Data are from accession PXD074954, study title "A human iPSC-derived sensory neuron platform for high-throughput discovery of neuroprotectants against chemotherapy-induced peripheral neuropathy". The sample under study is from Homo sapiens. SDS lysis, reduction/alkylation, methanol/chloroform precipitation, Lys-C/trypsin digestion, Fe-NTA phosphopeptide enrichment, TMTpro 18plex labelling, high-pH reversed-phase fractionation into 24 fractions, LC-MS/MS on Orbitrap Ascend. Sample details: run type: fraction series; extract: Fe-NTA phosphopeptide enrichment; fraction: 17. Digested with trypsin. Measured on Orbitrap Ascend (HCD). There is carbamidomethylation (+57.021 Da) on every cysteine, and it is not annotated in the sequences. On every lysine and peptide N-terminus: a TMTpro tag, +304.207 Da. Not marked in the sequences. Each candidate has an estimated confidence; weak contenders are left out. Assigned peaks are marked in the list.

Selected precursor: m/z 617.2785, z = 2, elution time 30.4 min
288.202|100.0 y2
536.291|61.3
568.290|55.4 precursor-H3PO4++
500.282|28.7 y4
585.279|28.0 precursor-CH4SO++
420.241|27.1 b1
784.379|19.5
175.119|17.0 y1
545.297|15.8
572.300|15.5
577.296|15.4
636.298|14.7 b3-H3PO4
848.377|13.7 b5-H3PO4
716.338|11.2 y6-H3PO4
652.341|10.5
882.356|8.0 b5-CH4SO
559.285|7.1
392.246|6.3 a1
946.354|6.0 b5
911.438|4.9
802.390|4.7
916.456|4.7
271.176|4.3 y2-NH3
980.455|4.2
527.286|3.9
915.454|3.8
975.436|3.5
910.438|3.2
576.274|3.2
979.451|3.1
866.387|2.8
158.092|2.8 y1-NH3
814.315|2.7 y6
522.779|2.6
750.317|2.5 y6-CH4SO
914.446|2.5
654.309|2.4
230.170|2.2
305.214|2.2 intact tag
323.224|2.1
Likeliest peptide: DS[+79.9663]M[+15.9949]PDLR
Conf.: possible, 50%
Alternatives: DS[+79.9663]M[+15.9949]PDIR - possible, 50%
The sequence fits with Ile and with Leu.
Measured neutral mass: 1232.542 Da